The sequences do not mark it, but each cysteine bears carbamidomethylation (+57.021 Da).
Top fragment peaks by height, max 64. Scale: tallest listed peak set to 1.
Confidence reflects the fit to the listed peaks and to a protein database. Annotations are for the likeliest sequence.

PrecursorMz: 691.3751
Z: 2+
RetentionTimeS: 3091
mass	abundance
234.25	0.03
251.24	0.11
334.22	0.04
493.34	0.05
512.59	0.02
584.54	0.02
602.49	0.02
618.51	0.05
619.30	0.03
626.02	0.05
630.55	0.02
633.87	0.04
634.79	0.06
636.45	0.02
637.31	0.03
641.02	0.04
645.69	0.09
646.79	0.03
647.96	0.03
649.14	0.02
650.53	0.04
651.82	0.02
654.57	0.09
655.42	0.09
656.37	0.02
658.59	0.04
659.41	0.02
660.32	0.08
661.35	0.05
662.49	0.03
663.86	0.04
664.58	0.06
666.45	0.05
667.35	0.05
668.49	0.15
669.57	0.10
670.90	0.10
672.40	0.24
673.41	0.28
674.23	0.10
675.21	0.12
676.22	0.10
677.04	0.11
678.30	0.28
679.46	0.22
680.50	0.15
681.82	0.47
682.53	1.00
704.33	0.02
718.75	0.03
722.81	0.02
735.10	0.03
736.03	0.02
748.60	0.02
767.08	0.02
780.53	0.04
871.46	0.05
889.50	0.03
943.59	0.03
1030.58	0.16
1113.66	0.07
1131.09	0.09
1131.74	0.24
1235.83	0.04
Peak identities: 251.24 is b2+, 334.22 is b3-H2O+, 493.34 is y4+, 602.49 is b5+, 682.53 is p-H2O++, 780.53 is y7+, 871.46 is b8-H2O+, 889.50 is b8+, 943.59 is y8+, 1030.58 is y9+, 1131.74 is y10+
Likeliest peptide: IHTSYTADQLVK[Label:13C(6)] - high
Modified residues: a heavy SILAC label on K12; Monoisotopic mass: 1380.7345 Da; Error: +0.9 ppm; Intensity explained: 30%; Bond coverage: 5 of 11; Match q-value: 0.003; Taxon: Saccharomyces cerevisiae; Stretches of unproven order: I1-H2, T6-D8, Q9-K12

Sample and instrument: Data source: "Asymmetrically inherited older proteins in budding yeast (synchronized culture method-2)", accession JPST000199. The origin of the sample is Saccharomyces cerevisiae. Sample details: run type: fraction series; material: daughter cells; time: one synchronized cell cycle from virgin G1 cells; fraction: 15. The proteins had been digested by trypsin. Acquired on LTQ Orbitrap. MS2 resolution: low (0.5 m/z tolerance).